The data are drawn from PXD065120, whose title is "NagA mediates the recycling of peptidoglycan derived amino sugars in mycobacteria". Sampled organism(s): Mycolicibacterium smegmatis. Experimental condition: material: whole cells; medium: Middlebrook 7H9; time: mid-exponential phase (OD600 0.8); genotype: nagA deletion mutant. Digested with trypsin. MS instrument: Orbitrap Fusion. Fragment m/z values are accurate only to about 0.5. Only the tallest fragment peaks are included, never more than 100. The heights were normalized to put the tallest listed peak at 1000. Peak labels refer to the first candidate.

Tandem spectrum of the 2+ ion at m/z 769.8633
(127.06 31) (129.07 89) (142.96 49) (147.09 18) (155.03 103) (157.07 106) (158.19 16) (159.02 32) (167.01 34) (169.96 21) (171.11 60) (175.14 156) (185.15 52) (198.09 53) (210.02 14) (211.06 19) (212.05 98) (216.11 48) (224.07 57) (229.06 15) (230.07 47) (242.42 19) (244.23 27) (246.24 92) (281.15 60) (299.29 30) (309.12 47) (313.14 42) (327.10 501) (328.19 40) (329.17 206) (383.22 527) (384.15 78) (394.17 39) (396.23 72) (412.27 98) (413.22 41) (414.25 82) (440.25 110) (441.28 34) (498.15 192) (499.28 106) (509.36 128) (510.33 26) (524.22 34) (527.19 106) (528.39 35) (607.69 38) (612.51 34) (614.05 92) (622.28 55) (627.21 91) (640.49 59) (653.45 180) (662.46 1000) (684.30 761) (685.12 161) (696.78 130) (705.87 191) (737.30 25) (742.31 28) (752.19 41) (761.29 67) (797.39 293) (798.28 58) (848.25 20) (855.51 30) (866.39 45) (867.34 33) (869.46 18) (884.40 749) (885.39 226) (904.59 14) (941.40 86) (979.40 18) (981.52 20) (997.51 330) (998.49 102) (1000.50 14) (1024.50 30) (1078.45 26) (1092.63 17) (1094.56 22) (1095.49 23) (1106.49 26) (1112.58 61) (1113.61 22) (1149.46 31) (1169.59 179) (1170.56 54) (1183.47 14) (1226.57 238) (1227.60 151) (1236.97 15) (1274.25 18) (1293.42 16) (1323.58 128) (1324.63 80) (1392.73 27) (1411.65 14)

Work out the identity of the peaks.
175.14 y1 +R; 246.24 y2 +A; 383.22 y3 +H; 498.15 y4 +D; 627.21 y5 +E; 684.30 y6 +G; 797.39 y7 +I; 884.40 y8 +S; 997.51 y9 +L; 1112.58 y10 +D; 1169.59 y11 +G; 1226.57 y12 +G; 614.05 y12^2+; 1323.58 y13 +P; 662.46 y13^2+; 705.87 y14^2+ +S; 129.07 b2 +GA; 216.11 b3 +S; 313.14 b4 +P; 742.31 b9; 855.51 b10 +I; 157.07 y1-H2O; 866.39 y8-H2O; 1094.56 y10-H2O; 1095.49 y10-NH3; 653.45 y13-H2O^2+; 1392.73 y14-H2O; 696.78 y14-H2O^2+; 198.09 b3-H2O; 524.22 b7-H2O; 384.15 y3 M+1; 685.12 y6 M+1; 798.28 y7 M+1; 885.39 y8 M+1; 998.49 y9 M+1; 1113.61 y10 M+1; 1170.56 y11 M+1; 1227.60 y12 M+1; 1324.63 y13 M+1

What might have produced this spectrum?
GASPGGDLSIGEDHAR
Conf.: 0.99
Not ruled out: none

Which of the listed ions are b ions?
b2, b3, b4, b9 and b10.